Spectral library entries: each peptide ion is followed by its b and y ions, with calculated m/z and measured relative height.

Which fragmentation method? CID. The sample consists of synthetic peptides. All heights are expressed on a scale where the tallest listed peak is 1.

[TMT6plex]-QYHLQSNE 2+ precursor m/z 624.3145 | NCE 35
262.103 | 0.04 y2+
349.135 | 0.09 y3+
358.229 | 0.06 b1+
364.172 | 0.02 y6++
386.221 | 0.15 b4++
450.250 | 1.00 b5++
477.194 | 0.21 y4+
493.766 | 0.32 b6++
521.292 | 0.14 b2+
550.788 | 0.43 b7++
590.278 | 0.11 y5+
658.351 | 0.39 b3+
727.337 | 0.07 y6+
771.435 | 0.51 b4+
890.400 | 0.03 y7+
899.494 | 0.30 b5+
986.526 | 0.04 b6+

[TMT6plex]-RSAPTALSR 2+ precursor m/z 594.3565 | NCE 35
175.119 | 0.25 y1+
223.640 | 0.06 y4++
262.151 | 0.09 y2+
274.164 | 0.03 y5++
322.690 | 0.06 y6++
358.208 | 0.09 y7++
371.724 | 0.06 b5++
375.235 | 0.09 y3+
386.271 | 0.34 b1+
407.243 | 0.22 b6++
446.272 | 0.16 y4+
463.785 | 0.56 b7++
473.303 | 0.38 b2+
507.301 | 0.59 b8++
544.340 | 0.53 b3+
547.320 | 0.28 y5+
641.393 | 0.06 b4+
644.373 | 0.19 y6+
715.410 | 0.31 y7+
742.441 | 0.09 b5+
802.442 | 1.00 y8+
813.478 | 0.22 b6+
926.562 | 0.25 b7+
1013.594 | 0.78 b8+

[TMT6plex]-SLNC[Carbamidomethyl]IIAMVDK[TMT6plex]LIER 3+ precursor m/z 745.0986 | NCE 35
304.162 | 0.03 y2+
317.202 | 0.05 b1+
417.246 | 0.05 y3+
430.286 | 0.06 b2+
444.297 | 1.00 y5++
501.811 | 0.10 y6++
530.330 | 0.08 y4+
544.329 | 0.12 b3+
551.345 | 0.06 y7++
616.865 | 0.10 y8++
652.384 | 0.16 y9++
704.360 | 0.30 b4+
708.926 | 0.17 y10++
765.468 | 0.05 y11++
817.444 | 0.32 b5+
845.483 | 0.10 y12++
852.483 | 0.22 b11++
887.588 | 0.18 y5+
902.505 | 0.14 y13++
909.025 | 0.18 b12++
930.528 | 0.17 b6+
959.047 | 0.17 y14++
965.567 | 0.22 b13++
1001.565 | 0.19 b7+
1002.615 | 0.49 y6+
1030.088 | 0.53 b14++
1101.683 | 0.09 y7+
1132.606 | 0.06 b8+
1231.674 | 0.05 b9+
1232.723 | 0.12 y8+
1303.760 | 0.13 y9+
1346.701 | 0.27 b10+
1416.845 | 0.06 y10+

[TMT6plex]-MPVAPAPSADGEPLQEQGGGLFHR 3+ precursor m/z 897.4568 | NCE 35
312.178 | 0.04 y2+
361.211 | 0.15 b1+
436.230 | 0.02 y8++
458.263 | 0.02 b2+
459.246 | 0.09 y3+
557.332 | 0.29 b3+
564.781 | 0.05 y10++
572.330 | 0.02 y4+
621.323 | 0.02 y11++
628.369 | 0.43 b4+
629.352 | 0.17 y5+
669.849 | 1.00 y12++
686.373 | 0.10 y6+
725.422 | 0.14 b5+
734.371 | 0.02 y13++
743.395 | 0.30 y7+
762.881 | 0.47 y14++
796.459 | 0.76 b6+
820.395 | 0.06 y15++
855.913 | 0.04 y16++
871.453 | 0.26 y8+
947.956 | 0.27 y18++
980.544 | 0.05 b8+
983.474 | 0.03 y19++
1000.496 | 0.27 y9+
1032.001 | 0.15 y20++
1051.581 | 0.08 b9+
1067.519 | 0.04 y21++
1117.053 | 0.01 y22++
1128.554 | 0.14 y10+
1165.580 | 0.47 y23++
1166.608 | 0.43 b10+
1223.629 | 0.04 b11+
1241.639 | 0.04 y11+
1258.626 | 0.14 b23++
1338.691 | 0.47 y12+
1352.672 | 0.56 b12+
1467.734 | 0.02 y13+
1524.755 | 0.04 y14+
1562.809 | 0.03 b14+
1639.782 | 0.03 y15+
1690.867 | 0.01 b15+
1819.910 | 0.01 b16+

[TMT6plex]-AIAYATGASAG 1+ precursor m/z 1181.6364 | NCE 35
414.291 | 0.15 b2+
485.328 | 0.27 b3+
648.392 | 0.44 b4+
719.429 | 0.54 b5+
820.477 | 0.39 b6+
877.498 | 0.42 b7+
948.535 | 1.00 b8+
1035.567 | 0.74 b9+
1106.604 | 0.21 b10+

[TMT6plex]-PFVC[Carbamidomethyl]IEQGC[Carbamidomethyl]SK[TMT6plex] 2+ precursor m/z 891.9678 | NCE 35
327.223 | 0.02 b1+
376.276 | 0.32 y1+
463.308 | 0.20 y2+
474.291 | 0.58 b2+
573.360 | 0.66 b3+
605.792 | 0.06 y8++
623.338 | 0.18 y3+
655.326 | 0.02 y9++
680.360 | 0.60 y4+
728.860 | 0.04 y10++
733.390 | 0.56 b4+
808.418 | 0.42 y5+
846.474 | 0.90 b5+
937.461 | 0.62 y6+
975.517 | 0.68 b6+
1050.545 | 0.40 y7+
1103.576 | 0.38 b7+
1160.597 | 0.10 b8+
1210.576 | 1.00 y8+
1309.644 | 0.34 y9+
1320.628 | 0.14 b9+
1407.660 | 0.16 b10+
1456.713 | 0.12 y10+

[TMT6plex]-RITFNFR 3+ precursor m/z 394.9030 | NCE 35
175.119 | 0.27 y1+
193.639 | 0.20 b1++
218.619 | 0.01 y3++
250.181 | 0.02 b2++
292.153 | 0.17 y4++
300.705 | 0.08 b3++
322.187 | 0.70 y2+
342.677 | 0.14 y5++
374.239 | 0.25 b4++
386.271 | 0.08 b1+
431.261 | 0.59 b5++
436.230 | 0.68 y3+
499.355 | 0.01 b2+
504.795 | 0.43 b6++
583.299 | 1.00 y4+
684.346 | 0.16 y5+
747.471 | 0.02 b4+
797.430 | 0.07 y6+
861.514 | 0.07 b5+

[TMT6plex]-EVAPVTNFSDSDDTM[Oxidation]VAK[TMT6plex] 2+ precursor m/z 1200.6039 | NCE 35
359.213 | 0.11 b1+
376.276 | 0.27 y1+
447.313 | 0.25 y2+
458.281 | 0.41 b2+
529.318 | 1.00 b3+
546.381 | 0.14 y3+
613.792 | 0.11 y9++
626.371 | 0.09 b4+
657.308 | 0.05 y10++
693.417 | 0.02 y4+
725.440 | 0.39 b5+
730.842 | 0.57 y11++
787.864 | 0.07 y12++
794.464 | 0.45 y5+
826.487 | 0.25 b6+
887.922 | 0.07 y14++
909.491 | 0.39 y6+
936.448 | 0.14 y15++
940.530 | 0.20 b7+
971.967 | 0.14 y16++
1021.501 | 0.07 y17++
1024.518 | 0.16 y7+
1087.599 | 0.30 b8+
1111.550 | 0.89 y8+
1174.631 | 0.11 b9+
1226.577 | 0.05 y9+
1289.657 | 0.77 b10+
1313.609 | 0.27 y10+
1376.690 | 0.09 b11+
1460.678 | 0.09 y11+
1491.716 | 0.39 b12+
1574.721 | 0.07 y12+
1606.743 | 0.50 b13+
1675.768 | 0.14 y13+
1707.791 | 0.02 b14+
1854.827 | 0.09 b15+
1871.889 | 0.41 y15+
1942.927 | 0.11 y16+
1953.895 | 0.07 b16+

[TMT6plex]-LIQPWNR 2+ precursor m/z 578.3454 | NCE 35
175.119 | 0.19 y1+
286.651 | 0.01 y4++
289.162 | 0.04 y2+
343.254 | 0.82 b1+
456.338 | 1.00 b2+
475.241 | 0.06 y3+
572.294 | 0.48 y4+
584.397 | 0.96 b3+
681.450 | 0.06 b4+
700.353 | 0.42 y5+
813.437 | 1.00 y6+
867.529 | 0.33 b5+
981.572 | 0.49 b6+

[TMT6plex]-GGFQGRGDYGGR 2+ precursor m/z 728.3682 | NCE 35
289.162 | 0.01 y3+
452.225 | 1.00 y4+
491.282 | 0.02 b3+
502.759 | 0.13 b8++
567.252 | 0.02 y5+
584.291 | 0.02 b9++
585.276 | 0.02 y11++
612.802 | 0.02 b10++
619.340 | 0.04 b4+
624.274 | 0.05 y6+
641.312 | 0.14 b11++
676.362 | 0.02 b5+
832.463 | 0.05 b6+
837.396 | 0.01 y8+
889.484 | 0.01 b7+
1004.511 | 0.98 b8+
1281.617 | 0.04 b11+

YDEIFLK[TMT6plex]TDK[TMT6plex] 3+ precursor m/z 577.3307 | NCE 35
279.098 | 0.06 b2+
376.276 | 0.50 y1+
408.140 | 0.19 b3+
475.308 | 0.50 y4++
491.303 | 0.31 y2+
521.224 | 0.25 b4+
531.850 | 0.44 y5++
569.821 | 0.06 b7++
592.350 | 0.81 y3+
605.384 | 1.00 y6++
620.345 | 0.25 b8++
661.926 | 0.19 y7++
668.293 | 0.19 b5+
677.858 | 0.44 b9++
726.447 | 0.19 y8++
781.377 | 0.19 b6+

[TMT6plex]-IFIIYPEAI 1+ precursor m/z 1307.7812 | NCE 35
429.234 | 0.03 y4+
490.323 | 0.30 b2+
592.298 | 0.02 y5+
603.407 | 0.60 b3+
716.491 | 0.89 b4+
879.554 | 1.00 b5+
965.534 | 0.03 y8+
1105.650 | 0.08 b7+
1176.687 | 0.13 b8+